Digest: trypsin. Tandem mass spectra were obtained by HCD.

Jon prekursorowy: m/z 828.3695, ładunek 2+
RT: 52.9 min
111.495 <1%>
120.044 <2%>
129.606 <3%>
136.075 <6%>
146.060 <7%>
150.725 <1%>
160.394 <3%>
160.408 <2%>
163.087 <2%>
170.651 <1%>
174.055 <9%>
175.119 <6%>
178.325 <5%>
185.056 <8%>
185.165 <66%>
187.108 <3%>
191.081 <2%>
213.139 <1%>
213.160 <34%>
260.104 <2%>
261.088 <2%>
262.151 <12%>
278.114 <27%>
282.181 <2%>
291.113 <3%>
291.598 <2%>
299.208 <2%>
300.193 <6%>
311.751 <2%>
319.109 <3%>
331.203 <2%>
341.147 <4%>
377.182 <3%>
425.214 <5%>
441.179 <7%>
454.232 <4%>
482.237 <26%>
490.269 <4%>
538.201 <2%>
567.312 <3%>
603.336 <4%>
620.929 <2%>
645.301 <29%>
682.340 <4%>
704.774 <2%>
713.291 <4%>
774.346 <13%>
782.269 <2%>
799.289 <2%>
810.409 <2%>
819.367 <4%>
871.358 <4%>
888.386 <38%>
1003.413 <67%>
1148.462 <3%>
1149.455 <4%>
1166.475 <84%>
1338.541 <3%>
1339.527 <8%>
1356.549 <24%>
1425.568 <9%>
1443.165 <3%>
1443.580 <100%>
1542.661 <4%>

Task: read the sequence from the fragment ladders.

The precursor sits at m/z 828.3695 with charge 2+, so the neutral mass is 1654.724 Da.

Beginning at water plus a proton (19.018), read the y ions from the C-terminus:
y1 175.119: +156.101 = R
y2 262.151: +87.032 = S
y3 425.214: +163.063 = Y
y4 482.237: +57.023 = G
y5 645.301: +163.064 = Y
y6 774.346: +129.045 = E
y7 888.386: +114.040 = N
y8 1003.413: +115.027 = D
y9 1166.475: +163.062 = Y
y10 1356.549: +190.074 = W(+3.99)
y11 1443.580: +87.031 = S
y12 1542.661: +99.081 = V
Beyond the last y ion, up to the whole peptide (MH+): 113.07 = L/I

Starting from a proton (1.007), the b series reads from the N-terminus:
b2 213.160: +212.153 = possibly L/I + V (order not shown)
b3 300.193: +87.033 = S
b4 490.269: +190.076 = W(+3.99)

The matched sequence, LVSW(kyn)YDNEYGYSR, has a theoretical mass of 1654.726 Da. Note that the steps do not separate L from I.

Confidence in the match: 0.90
Matched peaks: 175.119 y1, 262.151 y2, 425.214 y3, 482.237 y4, 645.301 y5, 774.346 y6, 888.386 y7, 1003.413 y8, 1166.475 y9, 1356.549 y10, 1443.580 y11, 1542.661 y12, 213.160 b2, 300.193 b3, 490.269 b4, 871.358 y7-NH3, 1148.462 y9-H2O, 1149.455 y9-NH3, 1338.541 y10-H2O, 1339.527 y10-NH3, 1425.568 y11-H2O, 713.291 y11-H2O^2, 282.181 b3-H2O, 185.165 a2, 819.367 p-H2O^2, 187.108 internal VS, 260.104 internal SW(kyn)-H2O, 278.114 internal SW(kyn), 377.182 internal VSW(kyn), 441.179 internal SW(kyn)Y, 136.075 immonium Y